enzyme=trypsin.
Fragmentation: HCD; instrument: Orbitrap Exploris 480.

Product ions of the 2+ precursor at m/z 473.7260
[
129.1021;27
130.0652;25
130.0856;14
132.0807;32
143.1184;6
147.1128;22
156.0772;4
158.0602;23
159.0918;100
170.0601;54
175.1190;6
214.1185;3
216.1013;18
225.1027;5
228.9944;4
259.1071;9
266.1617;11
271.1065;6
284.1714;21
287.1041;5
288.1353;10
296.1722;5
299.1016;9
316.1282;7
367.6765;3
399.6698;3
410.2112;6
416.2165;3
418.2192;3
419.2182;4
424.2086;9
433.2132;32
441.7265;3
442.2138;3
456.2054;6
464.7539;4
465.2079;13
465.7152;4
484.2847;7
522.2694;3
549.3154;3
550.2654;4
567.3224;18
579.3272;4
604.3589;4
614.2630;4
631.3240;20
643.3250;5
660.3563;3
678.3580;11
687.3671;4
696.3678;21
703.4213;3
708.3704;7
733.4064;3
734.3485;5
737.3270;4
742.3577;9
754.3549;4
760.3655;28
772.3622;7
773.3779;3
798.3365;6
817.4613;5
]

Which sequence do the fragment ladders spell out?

A precursor at m/z 473.7260 with charge 2+ means a neutral mass of 945.437 Da.

y series read C-terminus first; origin at water plus a proton (19.018):
y1 147.1128: +128.0950 = K
y2 284.1714: +137.0586 = H
y4 484.2847: +200.1133 = a mass that would fit L/I + S, or T + V
y5 631.3240: +147.0393 = M(+15.99)
y6 760.3655: +129.0415 = E
Whole peptide (MH+) minus the last y ion: 186.08 = W

These steps get as far as WEM(ox)<gap 200.1133>HK, leaving the gaps open.

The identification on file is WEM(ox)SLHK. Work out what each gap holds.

200.1133 Da is SL, whose residues add up to 200.116.
Total: 945.438 Da calculated, 945.437 Da from the precursor.

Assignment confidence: 99%
Labelled peaks: 129.1021 is y1-H2O; 130.0856 is y1-NH3; 147.1128 is y1; 159.0918 is immonium W; 266.1617 is y2-H2O; 284.1714 is y2; 288.1353 is a2; 316.1282 is b2; 441.7265 is p-CH4SO 2+; 465.2079 is p-NH3 2+; 484.2847 is y4; 567.3224 is y5-CH4SO; 631.3240 is y5; 696.3678 is y6-CH4SO; 742.3577 is y6-H2O; 760.3655 is y6